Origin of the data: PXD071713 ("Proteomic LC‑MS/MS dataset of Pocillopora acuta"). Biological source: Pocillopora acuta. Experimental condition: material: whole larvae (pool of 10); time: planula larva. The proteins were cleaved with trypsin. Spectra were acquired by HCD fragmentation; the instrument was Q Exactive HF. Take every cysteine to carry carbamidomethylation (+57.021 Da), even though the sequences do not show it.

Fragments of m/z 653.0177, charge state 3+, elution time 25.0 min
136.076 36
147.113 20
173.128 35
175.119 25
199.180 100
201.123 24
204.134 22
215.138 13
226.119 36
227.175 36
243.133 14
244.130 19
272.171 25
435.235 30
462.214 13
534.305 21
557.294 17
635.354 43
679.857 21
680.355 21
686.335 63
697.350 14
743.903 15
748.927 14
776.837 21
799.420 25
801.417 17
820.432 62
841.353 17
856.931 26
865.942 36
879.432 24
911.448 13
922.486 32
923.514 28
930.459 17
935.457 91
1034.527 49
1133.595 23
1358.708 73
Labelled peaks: 175.119 [y1 +R], 272.171 [y2 +P], 435.235 [y3 +Y], 534.305 [y4 +V], 635.354 [y5 +T], 820.432 [y7 +GQ], 935.457 [y8 +D], 1034.527 [y9 +V], 1133.595 [y10 +V], 1358.708 [y12 +PQ], 679.857 [y12++], 743.903 [y13++ +K], 801.417 [y14++ +D], 865.942 [y15++ +E], 922.486 [y16++ +L], 227.175 [b2 +IL], 923.514 [b8], 856.931 [y15-H2O++], 199.180 [a2], 173.128 [int. TV-CO], 201.123 [int. TV], 215.138 [int. LE-CO], 226.119 [int. PQ], 243.133 [int. LE], 244.130 [int. DK], 136.076 [immonium Y], 680.355 [y12++ M+1]
Top hit: ILEDKPQVVDGQTVYPR (prob. 99%)
Formula: C87H141N23O28; Calculated mass: 1956.0316 Da; Matched intensity: 77%; Cleavages seen: 14 of 16; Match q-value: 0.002; Peptide ends: one end was not made by the enzyme; Order not shown by the fragments: P6-Q7, G11-Q12